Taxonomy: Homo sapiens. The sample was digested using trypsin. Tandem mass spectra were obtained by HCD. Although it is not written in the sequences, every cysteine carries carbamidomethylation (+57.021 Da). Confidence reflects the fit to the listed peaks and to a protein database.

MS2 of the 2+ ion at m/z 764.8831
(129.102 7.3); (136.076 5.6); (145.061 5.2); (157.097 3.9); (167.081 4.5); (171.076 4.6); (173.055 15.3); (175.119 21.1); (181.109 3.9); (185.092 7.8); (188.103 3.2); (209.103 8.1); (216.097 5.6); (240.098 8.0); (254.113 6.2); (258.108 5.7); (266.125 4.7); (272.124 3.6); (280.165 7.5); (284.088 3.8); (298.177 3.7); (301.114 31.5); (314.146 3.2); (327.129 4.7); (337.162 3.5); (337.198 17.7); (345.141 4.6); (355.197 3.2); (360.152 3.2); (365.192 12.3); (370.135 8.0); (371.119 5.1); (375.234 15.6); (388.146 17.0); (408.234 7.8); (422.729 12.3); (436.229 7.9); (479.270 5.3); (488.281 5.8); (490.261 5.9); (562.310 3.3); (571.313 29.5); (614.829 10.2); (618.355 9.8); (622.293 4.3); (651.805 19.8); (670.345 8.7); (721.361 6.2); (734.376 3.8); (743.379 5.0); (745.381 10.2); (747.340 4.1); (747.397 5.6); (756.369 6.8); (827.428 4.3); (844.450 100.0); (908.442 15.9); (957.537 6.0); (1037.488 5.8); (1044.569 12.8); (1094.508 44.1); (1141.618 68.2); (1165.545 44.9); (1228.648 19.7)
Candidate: [Carbamyl]-EQSPSLPEKDTVR, probability 0.99
Modified residues: carbamylation on the N-terminus | Elemental formula: C63H105N19O25 | Monoisotopic mass: 1527.7529 Da | Source protein: Heat shock 70 kDa protein 12B (HSPA12B, Q96MM6) | Neutral mass: 1527.752 Da | Stretches of unproven order: T11-V12
Assigned peaks: 145.061: a1 | 157.097: int SP-CO | 167.081: int SP-H2O | 173.055: b1 | 175.119: y1 | 185.092: int SP | 188.103: int QS-CO | 216.097: int QS | 254.113: int SPS-H2O | 272.124: int SPS | 280.165: int PSL-H2O | 284.088: b2-NH3 | 298.177: int PSL | 301.114: b2 | 355.197: int PEK | 360.152: a3 | 370.135: b3-H2O | 371.119: b3-NH3 | 375.234: y3 | 388.146: b3 | 422.729: y7++ | 479.270: y8++ | 490.261: y4 | 562.310: y10-H2O++ | 571.313: y10++ | 614.829: y11++ | 618.355: y5 | 670.345: y12-NH3++ | 747.397: y6 | 756.369: precursor-NH3++ | 827.428: y7-NH3 | 844.450: y7 | 957.537: y8 | 1044.569: y9 | 1141.618: y10 | 1228.648: y11